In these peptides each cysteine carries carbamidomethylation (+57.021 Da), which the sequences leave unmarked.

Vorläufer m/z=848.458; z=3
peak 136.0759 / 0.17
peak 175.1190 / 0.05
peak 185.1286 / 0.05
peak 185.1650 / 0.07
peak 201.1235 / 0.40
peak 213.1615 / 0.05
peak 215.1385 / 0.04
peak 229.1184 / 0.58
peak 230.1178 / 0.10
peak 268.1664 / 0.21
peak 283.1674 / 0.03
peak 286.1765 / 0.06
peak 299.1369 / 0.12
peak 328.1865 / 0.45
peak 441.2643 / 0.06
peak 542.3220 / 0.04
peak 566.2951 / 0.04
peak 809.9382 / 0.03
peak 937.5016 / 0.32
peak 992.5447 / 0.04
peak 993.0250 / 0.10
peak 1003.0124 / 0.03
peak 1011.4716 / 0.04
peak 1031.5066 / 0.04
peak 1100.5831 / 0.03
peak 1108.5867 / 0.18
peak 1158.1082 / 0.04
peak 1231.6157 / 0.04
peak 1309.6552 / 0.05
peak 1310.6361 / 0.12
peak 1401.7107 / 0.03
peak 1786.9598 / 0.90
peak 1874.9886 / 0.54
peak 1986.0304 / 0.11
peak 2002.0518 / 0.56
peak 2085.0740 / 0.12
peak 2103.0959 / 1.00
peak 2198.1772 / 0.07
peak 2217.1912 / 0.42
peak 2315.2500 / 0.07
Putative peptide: DIVLTQSPASLAVSLGQRATISCR
Conf.: fairly high, 90%
Molecular formula: C107H187N33O36S
Calculated monoisotopic mass: 2542.3537 Da
Matched intensity: 72%
Observed mass: 2542.352 Da
Stretches of unproven order: D1-I2, P8-A9, S10-C23
Peak assignments: {"175.1190": "y1", "185.1286": "int LA", "185.1650": "int IV-CO", "201.1235": "a2", "213.1615": "int IV", "215.1385": "int LT", "229.1184": "b2", "268.1664": "int ATI-H2O", "286.1765": "int ATI", "328.1865": "b3", "542.3220": "b5", "809.9382": "y15^2+", "937.5016": "y18^2+", "1031.5066": "y9-NH3", "1108.5867": "y21^2+", "1231.6157": "y11-NH3", "1786.9598": "y17", "2002.0518": "y19", "2085.0740": "y20-H2O", "2103.0959": "y20", "2198.1772": "y21-H2O", "2315.2500": "y22"}

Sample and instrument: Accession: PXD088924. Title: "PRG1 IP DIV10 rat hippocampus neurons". Organism: Rattus norvegicus. The peptides come from proteins digested with trypsin. The instrument used was Q Exactive HF-X. Charge deconvolution was applied to those fragments whose charge was readable.